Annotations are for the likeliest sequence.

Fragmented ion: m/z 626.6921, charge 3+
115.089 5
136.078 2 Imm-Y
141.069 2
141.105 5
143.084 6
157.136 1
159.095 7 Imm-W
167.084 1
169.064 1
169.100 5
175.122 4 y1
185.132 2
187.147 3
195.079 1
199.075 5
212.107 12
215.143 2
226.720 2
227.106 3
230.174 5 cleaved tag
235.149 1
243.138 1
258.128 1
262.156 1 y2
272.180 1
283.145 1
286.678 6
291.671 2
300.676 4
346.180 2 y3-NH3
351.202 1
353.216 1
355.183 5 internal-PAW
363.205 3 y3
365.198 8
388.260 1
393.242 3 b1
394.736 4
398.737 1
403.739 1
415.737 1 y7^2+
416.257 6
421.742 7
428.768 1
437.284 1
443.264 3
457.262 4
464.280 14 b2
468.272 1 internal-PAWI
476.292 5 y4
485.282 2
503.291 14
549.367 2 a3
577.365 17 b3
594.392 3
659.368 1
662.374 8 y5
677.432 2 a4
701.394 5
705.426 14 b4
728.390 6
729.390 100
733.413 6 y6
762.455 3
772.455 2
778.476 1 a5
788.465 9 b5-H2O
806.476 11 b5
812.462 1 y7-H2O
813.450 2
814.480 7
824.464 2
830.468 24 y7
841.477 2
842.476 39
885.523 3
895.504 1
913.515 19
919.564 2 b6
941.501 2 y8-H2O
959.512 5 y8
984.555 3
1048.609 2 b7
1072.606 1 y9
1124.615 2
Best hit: [+229.1629]-YALQTLEPAWITSR (confidence 99%)
Modified residues: a TMT 6/10/11-plex tag on the N-terminus | Precursor mass error: +15.7 ppm | Intensity explained: 32% | Backbone bonds with an ion: 13 of 13 | Neutral mass: 1877.054 Da | Order taken from the database: none

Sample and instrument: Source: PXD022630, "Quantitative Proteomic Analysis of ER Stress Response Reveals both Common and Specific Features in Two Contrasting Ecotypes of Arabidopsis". Species of origin: Arabidopsis thaliana. Conditions of this sample: material: whole seedlings. The protein sample was treated with trypsin for digestion. Acquisition: HCD on Q Exactive.